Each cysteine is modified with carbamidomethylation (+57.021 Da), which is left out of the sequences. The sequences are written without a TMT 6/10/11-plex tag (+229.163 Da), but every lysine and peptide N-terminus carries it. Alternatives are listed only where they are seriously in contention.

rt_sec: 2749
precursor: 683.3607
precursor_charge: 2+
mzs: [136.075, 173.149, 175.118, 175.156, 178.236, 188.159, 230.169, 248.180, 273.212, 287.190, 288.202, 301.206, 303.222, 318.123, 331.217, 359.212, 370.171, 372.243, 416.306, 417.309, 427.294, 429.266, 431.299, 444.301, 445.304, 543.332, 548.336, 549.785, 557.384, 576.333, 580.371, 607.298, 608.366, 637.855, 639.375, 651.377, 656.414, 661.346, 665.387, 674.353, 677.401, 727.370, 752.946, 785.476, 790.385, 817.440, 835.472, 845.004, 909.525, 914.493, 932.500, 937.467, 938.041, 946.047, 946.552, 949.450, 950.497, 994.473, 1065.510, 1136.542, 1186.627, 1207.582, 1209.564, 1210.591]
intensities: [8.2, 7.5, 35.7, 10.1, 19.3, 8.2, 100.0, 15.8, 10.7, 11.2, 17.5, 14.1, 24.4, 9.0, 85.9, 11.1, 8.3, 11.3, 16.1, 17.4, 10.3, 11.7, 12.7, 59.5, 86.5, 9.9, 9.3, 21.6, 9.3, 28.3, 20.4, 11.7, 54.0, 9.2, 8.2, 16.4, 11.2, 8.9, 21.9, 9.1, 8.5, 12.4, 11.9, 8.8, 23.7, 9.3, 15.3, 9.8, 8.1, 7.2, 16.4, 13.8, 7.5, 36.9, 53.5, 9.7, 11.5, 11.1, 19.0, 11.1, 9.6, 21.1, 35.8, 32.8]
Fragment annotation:
- y1, 175.12
- intact tag, 230.17
- a1, 273.21
- b1, 301.21
- y2-NH3, 318.12
- b2, 372.24
- b3, 429.27
- a4, 548.34
- b4, 576.33
- p-H2O^2, 674.35
- y7, 790.39
- b8-H2O, 914.49
- b8, 932.50
- y9, 994.47
- y10, 1065.51
Peptide matches:
* AAGFPTASVCR [99%]
Modifications: only the fixed ones
Formula: C56[13C]4H97N16[15N]O17S
Monoisotopic mass: 1364.7074 Da
Bonds covered: 6 of 10
Protein: Hydroxylysine kinase (HYKK, A0ABI7XHB0)
Residues: 103-113
Taxon: Felis catus
Order taken from the database: P5-S8, V9-C10

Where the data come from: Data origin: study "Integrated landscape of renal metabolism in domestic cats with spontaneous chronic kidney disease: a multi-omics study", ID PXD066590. The sample is from Felis catus. Sample details: material: kidney cortex. The sample was digested using trypsin. The data come from Orbitrap Fusion Lumos.